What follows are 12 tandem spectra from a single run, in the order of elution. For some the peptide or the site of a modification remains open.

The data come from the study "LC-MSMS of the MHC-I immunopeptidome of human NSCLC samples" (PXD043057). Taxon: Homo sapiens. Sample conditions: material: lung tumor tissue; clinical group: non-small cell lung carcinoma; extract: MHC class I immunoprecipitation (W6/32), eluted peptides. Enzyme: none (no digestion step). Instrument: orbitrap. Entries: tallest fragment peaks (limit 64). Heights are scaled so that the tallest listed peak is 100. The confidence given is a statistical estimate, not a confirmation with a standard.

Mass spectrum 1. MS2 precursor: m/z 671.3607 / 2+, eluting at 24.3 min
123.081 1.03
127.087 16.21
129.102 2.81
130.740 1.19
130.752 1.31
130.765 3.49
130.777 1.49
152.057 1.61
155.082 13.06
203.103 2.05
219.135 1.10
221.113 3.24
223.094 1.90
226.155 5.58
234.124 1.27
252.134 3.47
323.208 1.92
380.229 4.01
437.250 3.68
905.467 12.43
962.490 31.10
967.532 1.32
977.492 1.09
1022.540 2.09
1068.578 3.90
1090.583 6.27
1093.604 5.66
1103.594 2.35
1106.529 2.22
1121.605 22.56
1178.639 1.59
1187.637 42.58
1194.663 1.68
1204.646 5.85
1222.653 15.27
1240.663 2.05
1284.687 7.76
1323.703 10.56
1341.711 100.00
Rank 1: GPPKGPSRASSVTT
Confidence: 0.99
Competing matches: none found
Chemical formula: C56H96N18O20
Mass error: +1.5 ppm
Bonds covered: 8 of 13
Peaks accounted for: 221.113 = y2 | 905.467 = y9 | 962.490 = y10 | 1090.583 = y11 | 1187.637 = y12 | 1284.687 = y13 | 155.082 = b2 | 252.134 = b3 | 380.229 = b4 | 437.250 = b5 | 1022.540 = b11 | 1121.605 = b12 | 1222.653 = b13 | 203.103 = y2-H2O | 234.124 = b3-H2O | 1103.594 = b12-H2O | 1204.646 = b13-H2O | 127.087 = a2 | 1093.604 = a12 | 1194.663 = a13 | 1341.711 = prec | 226.155 = int(PK) | 323.208 = int(PPK)

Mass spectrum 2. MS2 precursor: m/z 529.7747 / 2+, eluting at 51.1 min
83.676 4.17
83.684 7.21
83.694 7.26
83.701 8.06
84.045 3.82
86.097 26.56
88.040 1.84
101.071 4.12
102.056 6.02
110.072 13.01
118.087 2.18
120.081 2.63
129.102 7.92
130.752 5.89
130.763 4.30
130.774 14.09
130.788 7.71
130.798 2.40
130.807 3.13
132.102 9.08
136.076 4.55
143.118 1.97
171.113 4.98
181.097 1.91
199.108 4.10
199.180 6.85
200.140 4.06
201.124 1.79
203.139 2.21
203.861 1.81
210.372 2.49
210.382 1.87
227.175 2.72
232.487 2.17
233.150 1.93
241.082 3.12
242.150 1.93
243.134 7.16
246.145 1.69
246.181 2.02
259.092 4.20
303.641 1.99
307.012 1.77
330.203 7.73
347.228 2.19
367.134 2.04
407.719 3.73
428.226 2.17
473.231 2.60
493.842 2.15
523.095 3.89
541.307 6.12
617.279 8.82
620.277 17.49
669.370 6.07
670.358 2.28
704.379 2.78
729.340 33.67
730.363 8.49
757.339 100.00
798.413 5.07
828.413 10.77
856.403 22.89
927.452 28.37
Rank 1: unidentified

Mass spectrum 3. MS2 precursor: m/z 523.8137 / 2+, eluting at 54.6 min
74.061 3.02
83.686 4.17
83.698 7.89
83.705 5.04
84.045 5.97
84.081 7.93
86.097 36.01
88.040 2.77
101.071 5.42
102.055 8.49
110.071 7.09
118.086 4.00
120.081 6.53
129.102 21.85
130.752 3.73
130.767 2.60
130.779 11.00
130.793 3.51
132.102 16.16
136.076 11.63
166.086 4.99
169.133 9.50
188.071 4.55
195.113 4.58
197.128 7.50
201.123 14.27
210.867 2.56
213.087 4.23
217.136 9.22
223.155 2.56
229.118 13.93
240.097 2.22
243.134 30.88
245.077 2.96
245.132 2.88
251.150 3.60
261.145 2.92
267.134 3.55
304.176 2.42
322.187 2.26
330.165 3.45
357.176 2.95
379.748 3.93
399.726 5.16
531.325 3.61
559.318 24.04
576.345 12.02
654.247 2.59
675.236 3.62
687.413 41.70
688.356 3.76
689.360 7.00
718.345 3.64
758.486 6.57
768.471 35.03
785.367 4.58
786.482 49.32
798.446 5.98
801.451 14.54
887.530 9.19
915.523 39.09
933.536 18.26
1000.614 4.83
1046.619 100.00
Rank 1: no peptide assigned

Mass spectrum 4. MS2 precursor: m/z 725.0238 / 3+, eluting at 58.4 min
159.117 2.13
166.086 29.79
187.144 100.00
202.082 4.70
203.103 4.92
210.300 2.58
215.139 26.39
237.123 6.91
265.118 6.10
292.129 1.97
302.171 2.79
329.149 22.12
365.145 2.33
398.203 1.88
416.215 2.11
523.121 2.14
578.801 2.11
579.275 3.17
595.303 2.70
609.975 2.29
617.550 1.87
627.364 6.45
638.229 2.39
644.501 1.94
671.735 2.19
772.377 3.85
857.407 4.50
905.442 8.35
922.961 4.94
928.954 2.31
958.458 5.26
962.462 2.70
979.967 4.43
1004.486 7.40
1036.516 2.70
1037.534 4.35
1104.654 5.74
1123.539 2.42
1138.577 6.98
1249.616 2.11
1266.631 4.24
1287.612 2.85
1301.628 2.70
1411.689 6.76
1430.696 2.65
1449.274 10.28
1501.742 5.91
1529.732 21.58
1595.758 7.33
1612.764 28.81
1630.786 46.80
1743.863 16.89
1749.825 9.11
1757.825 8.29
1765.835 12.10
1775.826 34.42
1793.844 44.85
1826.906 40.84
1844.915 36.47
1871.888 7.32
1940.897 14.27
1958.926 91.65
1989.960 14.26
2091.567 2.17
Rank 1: TLSNYQTNKAKHDELTYF
Confidence: 0.99
Competing matches: none found
Chemical formula: C97H145N25O32
Mass error: +0.4 ppm
Bonds covered: 11 of 17
Peaks accounted for: 166.086 = y1 | 329.149 = y2 | 1123.539 = y9 | 1871.888 = y15 | 1958.926 = y16 | 979.967 = y16^2+ | 1036.516 = y17^2+ | 215.139 = b2 | 302.171 = b3 | 416.215 = b4 | 579.275 = b5 | 1501.742 = b13 | 1630.786 = b14 | 1743.863 = b15 | 1844.915 = b16 | 922.961 = b16^2+ | 1004.486 = b17^2+ | 398.203 = b4-H2O | 1612.764 = b14-H2O | 1826.906 = b16-H2O | 1989.960 = b17-H2O | 187.144 = a2 | 202.082 = int(SN) | 237.123 = int(TY-CO) | 265.118 = int(TY) | 292.129 = int(YQ) | 365.145 = int(SNY)

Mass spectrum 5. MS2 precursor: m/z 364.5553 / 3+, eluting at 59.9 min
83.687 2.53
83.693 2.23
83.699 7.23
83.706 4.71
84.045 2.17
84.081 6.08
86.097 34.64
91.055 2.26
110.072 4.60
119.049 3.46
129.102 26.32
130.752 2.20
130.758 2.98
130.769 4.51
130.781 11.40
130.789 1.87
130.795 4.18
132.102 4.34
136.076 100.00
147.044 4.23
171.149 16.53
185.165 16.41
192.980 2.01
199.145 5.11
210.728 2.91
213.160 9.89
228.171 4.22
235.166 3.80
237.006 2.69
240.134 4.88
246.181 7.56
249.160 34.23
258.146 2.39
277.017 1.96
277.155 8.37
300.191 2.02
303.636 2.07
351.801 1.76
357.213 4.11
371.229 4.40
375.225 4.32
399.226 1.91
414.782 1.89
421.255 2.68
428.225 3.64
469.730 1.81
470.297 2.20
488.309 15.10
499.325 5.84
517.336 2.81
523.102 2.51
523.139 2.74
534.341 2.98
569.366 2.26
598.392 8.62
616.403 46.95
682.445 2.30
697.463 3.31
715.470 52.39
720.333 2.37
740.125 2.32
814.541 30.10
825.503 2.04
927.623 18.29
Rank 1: no confident match
Several fragments fit a peptide of similar m/z: YLVVKIEKV, charge 3, m/z 364.23; its peaks: 246.181 = y2 | 277.155 = b2 | 375.225 = y3 | 488.309 = y4 | 616.403 = y5 | 715.470 = y6 | 814.541 = y7 | 927.623 = y8

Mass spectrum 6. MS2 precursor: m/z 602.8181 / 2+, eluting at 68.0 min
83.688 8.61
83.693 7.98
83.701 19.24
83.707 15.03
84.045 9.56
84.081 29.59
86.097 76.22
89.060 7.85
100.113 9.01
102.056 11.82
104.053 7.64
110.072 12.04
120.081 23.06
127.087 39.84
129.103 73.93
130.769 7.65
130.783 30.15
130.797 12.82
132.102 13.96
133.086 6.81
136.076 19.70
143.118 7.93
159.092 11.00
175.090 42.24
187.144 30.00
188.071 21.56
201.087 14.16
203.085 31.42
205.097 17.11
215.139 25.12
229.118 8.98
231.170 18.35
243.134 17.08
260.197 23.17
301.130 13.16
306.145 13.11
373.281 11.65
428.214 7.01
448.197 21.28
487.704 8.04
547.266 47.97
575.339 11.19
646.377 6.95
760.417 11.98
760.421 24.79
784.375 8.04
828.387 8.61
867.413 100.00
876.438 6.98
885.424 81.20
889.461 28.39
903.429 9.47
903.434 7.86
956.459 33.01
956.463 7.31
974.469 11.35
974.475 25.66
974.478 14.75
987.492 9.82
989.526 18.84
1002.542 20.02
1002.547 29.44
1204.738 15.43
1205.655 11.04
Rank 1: AMLENASDIKL
Confidence: 0.99
Competing matches: none found
Chemical formula: C51H89N13O18S
Mass error: +3.9 ppm
Bonds covered: 8 of 10
Peaks accounted for: 132.102 = y1 | 260.197 = y2 | 373.281 = y3 | 575.339 = y5 | 646.377 = y6 | 760.421 = y7 | 889.461 = y8 | 1002.547 = y9 | 203.085 = b2 | 175.090 = a2 | 428.214 = int(LENA) | 84.045 = Imm-E-H2O | 84.081 = Imm-K-NH3 | 86.097 = Imm-L/I | 102.056 = Imm-E | 104.053 = Imm-M

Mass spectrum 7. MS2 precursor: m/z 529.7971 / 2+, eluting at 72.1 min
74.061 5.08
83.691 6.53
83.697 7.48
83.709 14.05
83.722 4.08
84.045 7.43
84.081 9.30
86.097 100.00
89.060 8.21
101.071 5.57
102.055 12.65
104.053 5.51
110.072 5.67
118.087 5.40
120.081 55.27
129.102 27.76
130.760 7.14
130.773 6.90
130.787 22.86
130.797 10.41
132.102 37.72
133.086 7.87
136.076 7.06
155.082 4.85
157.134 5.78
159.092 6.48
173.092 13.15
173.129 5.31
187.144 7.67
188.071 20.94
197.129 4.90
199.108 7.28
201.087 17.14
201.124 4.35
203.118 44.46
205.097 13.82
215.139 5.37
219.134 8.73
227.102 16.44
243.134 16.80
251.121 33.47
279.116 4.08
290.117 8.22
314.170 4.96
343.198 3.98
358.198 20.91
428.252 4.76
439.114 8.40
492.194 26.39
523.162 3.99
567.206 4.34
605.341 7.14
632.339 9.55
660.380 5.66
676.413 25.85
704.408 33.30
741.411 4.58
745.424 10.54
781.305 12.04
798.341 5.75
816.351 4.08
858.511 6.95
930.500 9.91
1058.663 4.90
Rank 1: not identified

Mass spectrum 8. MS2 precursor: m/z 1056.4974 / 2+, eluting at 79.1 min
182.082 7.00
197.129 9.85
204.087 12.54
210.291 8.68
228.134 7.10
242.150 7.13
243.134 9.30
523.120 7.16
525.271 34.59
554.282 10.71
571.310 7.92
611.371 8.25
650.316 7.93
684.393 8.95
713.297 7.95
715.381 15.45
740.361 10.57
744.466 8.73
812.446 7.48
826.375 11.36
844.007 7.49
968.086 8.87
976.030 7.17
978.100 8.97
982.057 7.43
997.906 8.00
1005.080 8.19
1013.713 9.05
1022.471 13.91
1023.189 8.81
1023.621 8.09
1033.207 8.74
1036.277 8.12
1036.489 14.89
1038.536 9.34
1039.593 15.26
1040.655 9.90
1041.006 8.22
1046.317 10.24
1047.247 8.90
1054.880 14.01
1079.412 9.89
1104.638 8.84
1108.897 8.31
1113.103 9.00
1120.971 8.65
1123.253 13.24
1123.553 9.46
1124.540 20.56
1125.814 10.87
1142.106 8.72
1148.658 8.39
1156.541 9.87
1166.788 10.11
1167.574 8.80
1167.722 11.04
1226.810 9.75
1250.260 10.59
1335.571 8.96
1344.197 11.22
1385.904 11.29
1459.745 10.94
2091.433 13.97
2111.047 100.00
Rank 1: unassigned

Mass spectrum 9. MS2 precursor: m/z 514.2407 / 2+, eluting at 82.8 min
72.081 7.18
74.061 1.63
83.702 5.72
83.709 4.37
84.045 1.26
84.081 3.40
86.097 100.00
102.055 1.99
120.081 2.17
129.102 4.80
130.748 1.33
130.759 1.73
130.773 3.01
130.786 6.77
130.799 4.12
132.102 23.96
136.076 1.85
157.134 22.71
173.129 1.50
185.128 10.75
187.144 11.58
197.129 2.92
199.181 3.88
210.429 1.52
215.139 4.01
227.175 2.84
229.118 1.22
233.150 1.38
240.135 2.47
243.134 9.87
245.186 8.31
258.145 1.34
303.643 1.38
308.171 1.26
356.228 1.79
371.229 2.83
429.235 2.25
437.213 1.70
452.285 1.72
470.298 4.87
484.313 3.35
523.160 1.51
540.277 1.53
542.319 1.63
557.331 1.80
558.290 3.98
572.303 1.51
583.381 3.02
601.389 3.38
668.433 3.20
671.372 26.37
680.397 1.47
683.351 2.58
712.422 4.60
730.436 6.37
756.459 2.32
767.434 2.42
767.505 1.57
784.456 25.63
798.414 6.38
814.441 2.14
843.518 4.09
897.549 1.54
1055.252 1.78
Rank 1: no reliable match
Several fragments fit a peptide of similar m/z: ALIEKLVEL, charge 2, m/z 514.32; its peaks: 132.102 = y1 | 185.128 = b2 | 601.389 = y5 | 668.433 = b6 | 730.436 = y6 | 767.505 = b7 | 843.518 = y7

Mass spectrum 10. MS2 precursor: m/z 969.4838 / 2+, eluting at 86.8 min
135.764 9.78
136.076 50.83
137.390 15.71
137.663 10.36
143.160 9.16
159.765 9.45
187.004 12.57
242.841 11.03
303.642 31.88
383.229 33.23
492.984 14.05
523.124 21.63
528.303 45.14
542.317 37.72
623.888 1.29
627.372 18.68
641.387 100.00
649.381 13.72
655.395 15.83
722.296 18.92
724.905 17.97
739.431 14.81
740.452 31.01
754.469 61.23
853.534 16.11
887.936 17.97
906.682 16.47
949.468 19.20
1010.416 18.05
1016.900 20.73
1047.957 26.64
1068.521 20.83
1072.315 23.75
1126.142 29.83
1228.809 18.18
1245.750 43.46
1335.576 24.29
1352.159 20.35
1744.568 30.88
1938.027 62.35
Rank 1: none found

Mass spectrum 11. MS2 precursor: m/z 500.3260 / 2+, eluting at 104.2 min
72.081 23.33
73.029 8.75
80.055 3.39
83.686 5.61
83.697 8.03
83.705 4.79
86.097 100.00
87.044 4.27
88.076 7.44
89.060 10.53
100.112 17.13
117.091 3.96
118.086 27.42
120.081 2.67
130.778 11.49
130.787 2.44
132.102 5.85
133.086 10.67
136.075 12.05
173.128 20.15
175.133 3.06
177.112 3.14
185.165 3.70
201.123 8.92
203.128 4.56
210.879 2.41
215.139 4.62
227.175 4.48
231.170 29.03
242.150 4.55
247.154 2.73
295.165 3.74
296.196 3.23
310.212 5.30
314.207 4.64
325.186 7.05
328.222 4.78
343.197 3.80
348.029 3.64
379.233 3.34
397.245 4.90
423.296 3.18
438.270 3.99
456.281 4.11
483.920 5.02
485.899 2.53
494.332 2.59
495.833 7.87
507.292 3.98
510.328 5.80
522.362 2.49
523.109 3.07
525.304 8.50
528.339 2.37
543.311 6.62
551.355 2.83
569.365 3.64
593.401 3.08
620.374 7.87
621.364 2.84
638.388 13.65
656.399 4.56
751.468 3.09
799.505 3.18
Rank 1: SILQTLILV
Confidence: 0.45
Competing matches: SALALSLLLV [0.40]
Peaks accounted for, taking the likeliest candidate: 118.086 = y1 | 231.170 = y2 | 201.123 = b2 | 314.207 = b3 | 543.311 = b5 | 656.399 = b6 | 296.196 = b3-H2O | 525.304 = b5-H2O | 638.388 = b6-H2O | 751.468 = b7-H2O | 173.128 = a2 | 215.139 = int(TL) | 227.175 = int(IL) | 242.150 = int(LQ) | 310.212 = int(TLI-H2O) | 325.186 = int(LQT-H2O) | 328.222 = int(TLI) | 343.197 = int(LQT) | 456.281 = int(ILQT) | 72.081 = Imm-V | 86.097 = Imm-L/I

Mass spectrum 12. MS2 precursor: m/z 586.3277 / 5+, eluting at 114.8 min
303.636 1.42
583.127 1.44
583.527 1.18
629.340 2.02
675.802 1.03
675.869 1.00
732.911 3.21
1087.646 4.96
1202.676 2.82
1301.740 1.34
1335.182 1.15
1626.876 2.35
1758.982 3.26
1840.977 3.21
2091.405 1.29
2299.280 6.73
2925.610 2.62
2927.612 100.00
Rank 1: RLFPDFFTRVALYVDWIRSTLRR
Confidence: 0.90
Competing matches: none found
Chemical formula: C138H211N39O32
Mass error: -2.1 ppm
Bonds covered: 6 of 22
Peaks accounted for: 1087.646 = y8 | 1202.676 = y9 | 1301.740 = y10 | 732.911 = y11^2+ | 2299.280 = y18 | 629.340 = b5 | 675.869 = b11^2+ | 1626.876 = b13 | 1840.977 = b15 | 2927.612 = prec